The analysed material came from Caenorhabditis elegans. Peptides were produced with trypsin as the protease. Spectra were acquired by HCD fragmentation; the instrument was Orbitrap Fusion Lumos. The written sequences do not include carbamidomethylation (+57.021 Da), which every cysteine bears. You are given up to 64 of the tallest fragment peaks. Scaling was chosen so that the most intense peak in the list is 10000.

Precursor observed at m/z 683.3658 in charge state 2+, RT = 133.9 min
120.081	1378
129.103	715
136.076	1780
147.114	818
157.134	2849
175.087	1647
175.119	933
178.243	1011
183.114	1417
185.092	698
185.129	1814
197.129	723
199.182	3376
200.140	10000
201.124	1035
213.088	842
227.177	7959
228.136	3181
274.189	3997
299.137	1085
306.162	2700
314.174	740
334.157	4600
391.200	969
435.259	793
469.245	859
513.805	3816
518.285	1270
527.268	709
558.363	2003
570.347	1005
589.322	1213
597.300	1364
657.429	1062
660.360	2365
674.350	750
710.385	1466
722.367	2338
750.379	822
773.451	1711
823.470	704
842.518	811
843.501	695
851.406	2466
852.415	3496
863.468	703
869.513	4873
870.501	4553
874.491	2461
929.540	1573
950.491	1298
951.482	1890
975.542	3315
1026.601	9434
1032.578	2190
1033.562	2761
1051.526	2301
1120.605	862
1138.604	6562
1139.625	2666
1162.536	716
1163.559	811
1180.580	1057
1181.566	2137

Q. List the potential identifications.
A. NIYTTLAAEIEK - firm

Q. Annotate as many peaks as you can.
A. 129.103 y1-H2O; 136.076 Y immonium; 147.114 y1; 200.140 a2; 228.136 b2; 314.174 int. AEI; 391.200 b3; 518.285 y4; 589.322 y5; 660.360 y6; 773.451 y7; 874.491 y8; 975.542 y9; 1138.604 y10
Apparently also in the isolation window: ILIPSNAVGAIIGK, 2+, precursor 683.43. Ions: 227.177 b2; 558.363 y6; 657.429 y7; 842.518 y9; 1026.601 y11